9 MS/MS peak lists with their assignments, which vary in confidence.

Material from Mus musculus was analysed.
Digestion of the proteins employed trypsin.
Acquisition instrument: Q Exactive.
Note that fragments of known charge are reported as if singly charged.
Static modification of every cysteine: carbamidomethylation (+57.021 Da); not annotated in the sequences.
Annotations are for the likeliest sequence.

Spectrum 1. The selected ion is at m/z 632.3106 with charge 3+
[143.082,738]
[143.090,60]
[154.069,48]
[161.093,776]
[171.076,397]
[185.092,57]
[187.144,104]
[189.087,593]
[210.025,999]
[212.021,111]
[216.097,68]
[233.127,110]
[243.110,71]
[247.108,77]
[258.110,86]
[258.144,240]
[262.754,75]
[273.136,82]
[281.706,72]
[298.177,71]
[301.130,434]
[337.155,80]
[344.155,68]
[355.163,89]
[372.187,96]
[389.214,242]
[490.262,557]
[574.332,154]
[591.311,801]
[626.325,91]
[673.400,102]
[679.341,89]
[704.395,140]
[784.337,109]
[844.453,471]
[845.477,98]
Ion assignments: {"a2+": 161.093, "b2-H2O+": 171.076, "b2+": 189.087, "internal-TN": 216.097, "internal-NQ": 243.110, "b3-H2O+": 258.110, "y2-NH3+": 258.144, "internal-TNQ": 344.155, "y3-NH3+": 372.187, "y3+": 389.214, "y4+": 490.262, "y5+": 591.311, "y6+": 704.395}
Call: STSTLHTNM(ox)TTLTTNQK
P(correct): 0.90
Precursor error: -0.1 ppm; Residues whose order the peaks leave open: S1-T2, S3-T11, N15-K17

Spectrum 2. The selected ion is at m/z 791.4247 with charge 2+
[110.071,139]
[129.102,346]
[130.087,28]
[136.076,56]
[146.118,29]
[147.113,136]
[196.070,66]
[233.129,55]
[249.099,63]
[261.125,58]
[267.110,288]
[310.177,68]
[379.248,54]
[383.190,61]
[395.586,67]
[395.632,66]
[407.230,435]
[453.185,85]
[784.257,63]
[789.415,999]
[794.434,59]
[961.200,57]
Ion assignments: {"immonium H": 110.071, "y1-H2O+": 129.102, "y1-NH3+": 130.087, "immonium Y": 136.076, "y1+": 147.113, "internal-PY-CO": 233.129, "internal-HE-H2O": 249.099, "internal-PY": 261.125, "internal-HE": 267.110, "y2+": 310.177, "b3+": 379.248, "y3+": 407.230, "internal-HEW": 453.185, "y7+": 789.415}
Call: KIHEWVPPSTPYK
P(correct): 0.90
Precursor error: -0.2 ppm; Residues whose order the peaks leave open: K1-H3, E4-V6, P7-T10

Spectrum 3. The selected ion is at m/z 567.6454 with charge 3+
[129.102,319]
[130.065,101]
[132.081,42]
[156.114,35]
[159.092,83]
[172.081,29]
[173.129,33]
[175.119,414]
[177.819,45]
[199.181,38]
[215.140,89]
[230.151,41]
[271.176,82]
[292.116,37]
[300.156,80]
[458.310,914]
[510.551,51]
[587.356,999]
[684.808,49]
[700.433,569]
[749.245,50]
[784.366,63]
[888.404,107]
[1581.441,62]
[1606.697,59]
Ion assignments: {"immonium W": 159.092, "a2+": 173.129, "y1+": 175.119, "internal-TK": 230.151, "y2-NH3+": 271.176, "internal-IEG": 300.156, "y4+": 458.310, "y5+": 587.356, "y6+": 700.433, "b7+": 888.404}
Call: VTKEEWDIIEGLIR
P(correct): 0.90
Precursor error: -0.1 ppm; Residues whose order the peaks leave open: V1-D7, G11-I13

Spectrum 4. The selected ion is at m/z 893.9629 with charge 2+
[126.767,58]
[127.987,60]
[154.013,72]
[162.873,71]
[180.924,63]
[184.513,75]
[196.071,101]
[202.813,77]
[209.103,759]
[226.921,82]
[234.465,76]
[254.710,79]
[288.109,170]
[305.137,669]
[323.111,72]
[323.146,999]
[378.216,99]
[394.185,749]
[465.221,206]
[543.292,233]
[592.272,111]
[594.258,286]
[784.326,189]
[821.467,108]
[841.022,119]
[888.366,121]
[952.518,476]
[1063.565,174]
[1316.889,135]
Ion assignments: {"internal-HA": 209.103, "b3-H2O+": 305.137, "b3+": 323.146, "b4+": 394.185, "b5+": 465.221, "y5+": 543.292, "b6+": 594.258, "y9+": 952.518, "y10-NH3+": 1063.565}
Call: GQHAAEIQPLAQSHATK
P(correct): 0.90
Precursor error: -0.5 ppm; Residues whose order the peaks leave open: G1-H3, I7-Q8, P9-Q12, S13-K17

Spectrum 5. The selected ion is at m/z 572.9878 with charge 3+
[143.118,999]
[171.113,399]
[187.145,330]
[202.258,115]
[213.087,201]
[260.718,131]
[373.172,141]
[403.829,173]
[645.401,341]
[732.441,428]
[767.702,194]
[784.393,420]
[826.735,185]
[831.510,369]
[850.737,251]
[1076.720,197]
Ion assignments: {"a2+": 143.118, "b2+": 171.113, "internal-ASDV": 373.172, "y6+": 645.401, "y7+": 732.441, "y8+": 831.510}
Call: GLETIASDVVSLASKAR
P(correct): 0.90
Precursor error: -0.1 ppm; Residues whose order the peaks leave open: G1-L2, E3-V9, L12-R17

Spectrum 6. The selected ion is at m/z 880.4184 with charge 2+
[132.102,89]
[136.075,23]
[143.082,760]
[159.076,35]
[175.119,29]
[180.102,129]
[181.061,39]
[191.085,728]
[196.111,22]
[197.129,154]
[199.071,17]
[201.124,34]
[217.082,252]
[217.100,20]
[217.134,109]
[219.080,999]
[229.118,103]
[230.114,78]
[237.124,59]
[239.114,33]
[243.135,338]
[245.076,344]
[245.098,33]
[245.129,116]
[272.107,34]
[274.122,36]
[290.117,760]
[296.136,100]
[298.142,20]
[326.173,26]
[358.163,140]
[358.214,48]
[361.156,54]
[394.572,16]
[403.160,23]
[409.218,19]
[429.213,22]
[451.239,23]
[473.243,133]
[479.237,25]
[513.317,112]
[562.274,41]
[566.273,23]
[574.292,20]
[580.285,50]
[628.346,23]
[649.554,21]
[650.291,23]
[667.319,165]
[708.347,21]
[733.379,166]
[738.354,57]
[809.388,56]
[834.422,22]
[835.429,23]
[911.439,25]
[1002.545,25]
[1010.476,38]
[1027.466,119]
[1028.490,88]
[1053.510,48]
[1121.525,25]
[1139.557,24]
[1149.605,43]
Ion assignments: {"y1+": 132.102, "internal-AA": 143.082, "internal-AS": 159.076, "a2+": 191.085, "internal-LD-CO": 201.124, "internal-DE-CO": 217.082, "internal-PF-CO": 217.134, "b2+": 219.080, "internal-LD": 229.118, "internal-AAS": 230.114, "internal-HT": 239.114, "y2-H2O+": 243.135, "internal-DE": 245.076, "internal-PF": 245.129, "b3-H2O+": 272.107, "internal-MAA": 274.122, "b3+": 290.117, "internal-GHT": 296.136, "y3-H2O+": 358.163, "internal-PFL": 358.214, "b4+": 361.156, "internal-LGHT": 409.218, "internal-PFLD": 473.243, "y6+": 733.379, "y7+": 834.422, "y7+ isotope": 835.429, "b11+": 1027.466, "y9+": 1028.490}
Call: SMAASGNLGHTPFLDEL
P(correct): 0.90
Precursor error: -1.4 ppm; Residues whose order the peaks leave open: S1-M2, S5-L8, G9-H10, P12-E16

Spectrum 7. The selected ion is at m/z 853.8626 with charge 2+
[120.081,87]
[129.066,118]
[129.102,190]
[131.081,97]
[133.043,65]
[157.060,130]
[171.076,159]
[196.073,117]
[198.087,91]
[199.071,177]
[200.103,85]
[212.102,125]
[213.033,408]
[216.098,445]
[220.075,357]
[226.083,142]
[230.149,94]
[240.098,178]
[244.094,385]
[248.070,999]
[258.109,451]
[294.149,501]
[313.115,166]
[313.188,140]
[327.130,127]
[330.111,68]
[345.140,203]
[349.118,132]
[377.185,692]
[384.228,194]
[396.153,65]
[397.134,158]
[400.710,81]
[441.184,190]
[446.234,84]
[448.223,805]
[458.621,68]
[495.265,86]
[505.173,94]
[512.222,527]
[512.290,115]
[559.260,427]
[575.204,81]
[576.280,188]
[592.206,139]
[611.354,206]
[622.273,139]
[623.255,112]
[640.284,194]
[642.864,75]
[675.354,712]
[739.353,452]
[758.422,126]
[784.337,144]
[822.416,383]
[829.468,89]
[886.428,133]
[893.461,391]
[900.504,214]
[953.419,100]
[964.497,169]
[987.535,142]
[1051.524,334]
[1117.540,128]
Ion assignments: {"immonium F": 120.081, "y1-H2O+": 129.102, "immonium C(cam)": 133.043, "a2+": 220.075, "y2-CH4SO+": 230.149, "b2+": 248.070, "y2+": 294.149, "internal-TNE-H2O": 327.130, "internal-TNE": 345.140, "b3+": 349.118, "y3-CH4SO+": 377.185, "y3+": 441.184, "y4-CH4SO+": 448.223, "internal-CTNE": 505.173, "y4+": 512.222, "y5-CH4SO+": 576.280, "b5+": 592.206, "y5-NH3+": 623.255, "y5+": 640.284, "y6-CH4SO+": 675.354, "y6+": 739.353, "y7-CH4SO+": 822.416, "y7+": 886.428, "y8-CH4SO+": 893.461, "y9-CH4SO+": 964.497, "y10-CH4SO+": 1051.524}
Call: SCTNESAAFVQAM(ox)M(ox)K
P(correct): 0.99
Precursor error: -0.2 ppm; Residues whose order the peaks leave open: S1-C2, N4-E5, S6-A8, M14-K15

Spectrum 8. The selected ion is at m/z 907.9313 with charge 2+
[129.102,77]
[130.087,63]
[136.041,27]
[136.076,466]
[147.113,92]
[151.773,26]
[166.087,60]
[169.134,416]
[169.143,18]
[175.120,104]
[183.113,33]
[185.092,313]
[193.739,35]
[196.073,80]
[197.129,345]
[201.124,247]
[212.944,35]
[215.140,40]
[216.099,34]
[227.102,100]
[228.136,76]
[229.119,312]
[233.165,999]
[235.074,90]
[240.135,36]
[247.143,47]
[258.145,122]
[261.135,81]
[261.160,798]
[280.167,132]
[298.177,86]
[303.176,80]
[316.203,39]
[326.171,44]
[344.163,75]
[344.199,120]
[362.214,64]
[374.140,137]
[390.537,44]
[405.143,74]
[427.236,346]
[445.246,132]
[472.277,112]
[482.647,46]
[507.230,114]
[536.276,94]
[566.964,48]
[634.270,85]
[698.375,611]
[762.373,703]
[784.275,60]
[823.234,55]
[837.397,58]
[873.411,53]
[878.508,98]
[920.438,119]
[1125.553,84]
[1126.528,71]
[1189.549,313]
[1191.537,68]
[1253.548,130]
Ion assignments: {"y1-H2O+": 129.102, "y1-NH3+": 130.087, "y1+": 147.113, "a2+": 233.165, "y2-H2O+": 258.145, "b2+": 261.160, "b3-H2O+": 344.199, "b3+": 362.214, "internal-PEM(ox)": 374.140, "internal-M(ox)EQ": 405.143, "b4-H2O+": 445.246, "y4-CH4SO+": 472.277, "y4+": 536.276, "y6-CH4SO+": 698.375, "y6+": 762.373, "y7-NH3+": 873.411, "y10-CH4SO+": 1189.549, "y10+": 1253.548}
Call: FLTTVSM(ox)EQPEM(ox)LEK
P(correct): 0.90
Precursor error: +0.1 ppm; Residues whose order the peaks leave open: F1-L2, T4-V5, S6-Q9, P10-E11, M12-E14

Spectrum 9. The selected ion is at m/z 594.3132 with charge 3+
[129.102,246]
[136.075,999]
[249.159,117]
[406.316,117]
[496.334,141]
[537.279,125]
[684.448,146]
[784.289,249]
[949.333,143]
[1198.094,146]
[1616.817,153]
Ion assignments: {"b2++": 129.102, "immonium Y": 136.075}
Call: KKNLDLENDILYM(ox)R
P(correct): 0.60